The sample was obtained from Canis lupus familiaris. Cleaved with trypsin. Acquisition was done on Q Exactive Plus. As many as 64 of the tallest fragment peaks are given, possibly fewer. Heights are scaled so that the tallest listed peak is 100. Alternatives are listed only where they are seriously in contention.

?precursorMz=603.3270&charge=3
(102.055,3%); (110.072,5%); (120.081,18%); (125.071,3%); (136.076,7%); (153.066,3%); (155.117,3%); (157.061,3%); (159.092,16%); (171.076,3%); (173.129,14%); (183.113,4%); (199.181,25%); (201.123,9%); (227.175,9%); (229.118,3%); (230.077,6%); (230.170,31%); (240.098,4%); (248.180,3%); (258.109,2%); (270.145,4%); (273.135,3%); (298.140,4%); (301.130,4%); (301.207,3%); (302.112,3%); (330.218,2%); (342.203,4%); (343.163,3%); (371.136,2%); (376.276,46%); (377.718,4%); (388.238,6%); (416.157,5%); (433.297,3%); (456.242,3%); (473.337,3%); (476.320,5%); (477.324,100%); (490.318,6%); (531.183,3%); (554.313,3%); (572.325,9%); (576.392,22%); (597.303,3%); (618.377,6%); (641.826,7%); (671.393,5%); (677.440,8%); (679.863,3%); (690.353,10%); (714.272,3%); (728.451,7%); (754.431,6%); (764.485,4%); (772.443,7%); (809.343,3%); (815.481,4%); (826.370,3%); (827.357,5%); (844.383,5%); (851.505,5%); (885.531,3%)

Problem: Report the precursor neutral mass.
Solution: M = (m/z − 1.00728) × 3 = 1806.959 Da.

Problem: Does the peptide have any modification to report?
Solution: Yes. To report: a TMT 6/10/11-plex tag on K14.

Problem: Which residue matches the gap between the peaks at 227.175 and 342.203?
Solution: Delta = 115.028; match: aspartate (D) (residue mass 115.027).

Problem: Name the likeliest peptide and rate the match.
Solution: LLDNWDSLSSTVTK[TMT6plex]
Assignment confidence: very strong
Next best: none

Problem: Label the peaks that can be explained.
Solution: 159.092 = imm(W); 173.129 = int. SL-CO; 183.113 = int. SL-H2O; 199.181 = a2; 201.123 = int. SL; 227.175 = b2; 229.118 = int. LD; 230.077 = int. DN; 230.170 = tag ion; 273.135 = int. NW-CO; 301.130 = int. NW; 302.112 = int. WD; 330.218 = y4-H2O^2+; 342.203 = b3; 343.163 = int. LDN; 376.276 = y1; 416.157 = int. DNW; 456.242 = b4; 477.324 = y2; 531.183 = int. DNWD; 576.392 = y3; 677.440 = y4; 826.370 = b7-H2O; 827.357 = b7-NH3; 844.383 = b7; 851.505 = y6